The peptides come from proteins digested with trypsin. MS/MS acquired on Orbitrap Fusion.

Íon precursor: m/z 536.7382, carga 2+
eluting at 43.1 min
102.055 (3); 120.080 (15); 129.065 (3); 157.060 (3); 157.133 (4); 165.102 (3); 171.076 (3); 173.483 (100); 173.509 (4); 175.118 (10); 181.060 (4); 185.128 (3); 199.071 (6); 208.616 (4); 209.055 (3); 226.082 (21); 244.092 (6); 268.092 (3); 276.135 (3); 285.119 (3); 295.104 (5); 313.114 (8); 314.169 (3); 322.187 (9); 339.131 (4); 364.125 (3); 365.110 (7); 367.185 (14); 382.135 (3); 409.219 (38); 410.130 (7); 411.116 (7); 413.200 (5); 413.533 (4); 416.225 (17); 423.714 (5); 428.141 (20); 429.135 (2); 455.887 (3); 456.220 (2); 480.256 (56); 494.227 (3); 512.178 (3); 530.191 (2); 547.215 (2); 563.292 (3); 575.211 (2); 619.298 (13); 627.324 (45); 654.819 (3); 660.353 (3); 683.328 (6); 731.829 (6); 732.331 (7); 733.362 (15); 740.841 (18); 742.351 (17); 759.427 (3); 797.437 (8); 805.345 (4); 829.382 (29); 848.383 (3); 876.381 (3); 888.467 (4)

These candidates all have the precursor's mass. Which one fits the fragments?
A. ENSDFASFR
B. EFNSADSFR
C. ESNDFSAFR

Option A, ENSDFASFR.

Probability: 99%
Explained peaks: 175.118 (y1), 322.187 (y2), 409.219 (y3), 480.256 (y4), 627.324 (y5), 314.169 (y5^2+), 742.351 (y6), 829.382 (y7), 244.092 (b2), 226.082 (b2-H2O), 313.114 (b3-H2O), 428.141 (b4-H2O), 575.211 (b5-H2O), 102.055 (a1), 120.080 (F immonium)